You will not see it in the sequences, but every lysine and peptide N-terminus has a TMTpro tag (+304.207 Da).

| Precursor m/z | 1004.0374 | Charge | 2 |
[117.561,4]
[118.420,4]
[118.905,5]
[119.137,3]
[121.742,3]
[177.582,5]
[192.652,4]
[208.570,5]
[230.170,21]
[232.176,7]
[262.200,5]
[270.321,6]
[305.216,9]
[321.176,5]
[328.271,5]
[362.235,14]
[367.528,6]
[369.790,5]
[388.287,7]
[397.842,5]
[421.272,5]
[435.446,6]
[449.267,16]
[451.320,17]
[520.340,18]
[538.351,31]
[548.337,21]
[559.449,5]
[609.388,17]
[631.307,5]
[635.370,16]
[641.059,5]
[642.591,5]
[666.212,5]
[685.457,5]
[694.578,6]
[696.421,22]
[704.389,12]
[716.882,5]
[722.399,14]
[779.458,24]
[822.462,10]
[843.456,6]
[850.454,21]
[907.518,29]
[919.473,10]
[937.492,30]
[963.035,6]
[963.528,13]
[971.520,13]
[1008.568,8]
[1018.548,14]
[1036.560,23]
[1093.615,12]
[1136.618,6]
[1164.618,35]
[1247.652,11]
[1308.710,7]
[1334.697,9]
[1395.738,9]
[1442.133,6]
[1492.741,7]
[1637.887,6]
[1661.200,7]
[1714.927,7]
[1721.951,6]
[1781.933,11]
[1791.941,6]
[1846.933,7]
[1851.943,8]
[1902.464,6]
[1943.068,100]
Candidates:
* GSVSSQSVQM[Oxidation]SASK (very strong)
PTMs: oxidation on M10 | Calculated monoisotopic mass: 2006.0600 Da | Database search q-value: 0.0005 | Protein match: Titin (Ttn, A2ASS6) | Precursor neutral mass: 2006.060 Da | Termini: one end was not made by the enzyme | Order not shown by the fragments: none
Explained peaks: 305.216 -> tag ion; 362.235 -> b1+; 421.272 -> a2+; 449.267 -> b2+; 451.320 -> y1+; 520.340 -> a3+; 538.351 -> y2+; 548.337 -> b3+; 609.388 -> y3+; 635.370 -> b4+; 696.421 -> y4+; 704.389 -> b5-H2O+; 722.399 -> b5+; 779.458 -> y5-CH4SO+; 822.462 -> a6+; 843.456 -> y5+; 850.454 -> b6+; 907.518 -> y6-CH4SO+; 919.473 -> b7-H2O+; 937.492 -> b7+; 971.520 -> y6+; 1008.568 -> a8+; 1018.548 -> b8-H2O+; 1036.560 -> b8+; 1093.615 -> y8-CH4SO+; 1136.618 -> a9+; 1164.618 -> b9+; 1247.652 -> b10-CH4SO+; 1308.710 -> y10-CH4SO+; 1395.738 -> y11-CH4SO+

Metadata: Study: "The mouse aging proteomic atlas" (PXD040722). Sample source (organism): Mus musculus. Enzymatic digestion was performed using trypsin. The experiment used Orbitrap Fusion Lumos as its mass spectrometer.